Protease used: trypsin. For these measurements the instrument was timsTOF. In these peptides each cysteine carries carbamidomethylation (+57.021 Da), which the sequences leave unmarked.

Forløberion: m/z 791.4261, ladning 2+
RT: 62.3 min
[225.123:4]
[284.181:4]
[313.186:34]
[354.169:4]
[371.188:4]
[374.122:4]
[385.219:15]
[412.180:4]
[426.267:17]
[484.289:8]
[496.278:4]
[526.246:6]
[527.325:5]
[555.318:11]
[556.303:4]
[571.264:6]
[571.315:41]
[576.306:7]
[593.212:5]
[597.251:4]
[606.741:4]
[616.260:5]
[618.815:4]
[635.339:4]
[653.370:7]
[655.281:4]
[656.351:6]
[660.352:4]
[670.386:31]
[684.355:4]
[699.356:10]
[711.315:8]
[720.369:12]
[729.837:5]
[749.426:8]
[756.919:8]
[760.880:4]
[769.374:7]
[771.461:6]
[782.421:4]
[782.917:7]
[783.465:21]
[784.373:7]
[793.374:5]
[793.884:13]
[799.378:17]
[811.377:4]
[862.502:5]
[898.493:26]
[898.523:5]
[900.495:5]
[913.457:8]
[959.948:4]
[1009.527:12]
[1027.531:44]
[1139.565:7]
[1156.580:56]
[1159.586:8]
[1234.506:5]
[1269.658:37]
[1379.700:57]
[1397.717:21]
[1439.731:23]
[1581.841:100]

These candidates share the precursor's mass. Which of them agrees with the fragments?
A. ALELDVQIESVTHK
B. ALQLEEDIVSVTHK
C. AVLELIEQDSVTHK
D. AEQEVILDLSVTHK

Candidate B. A count of matched b and y ions gives 5 for A, 17 for B, 3 for C and 3 for D.

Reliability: 0.99
Interpreted peaks:
mz,ion
1581.841,p
1379.700,y12-18
1156.580,y10
1027.531,y9
571.315,y5
1269.658,y11
313.186,b3
670.386,y6
898.493,y8
1397.717,y12
783.465,y7
426.267,b4
799.378,b7
385.219,y3
1009.527,y9-18
555.318,b5
699.356,y12(2+)
484.289,y4
782.917,p-17(2+)
1139.565,y10-17
653.370,y6-17
371.188,int. QLE
782.421,p-18(2+)
684.355,b6
635.339,y11(2+)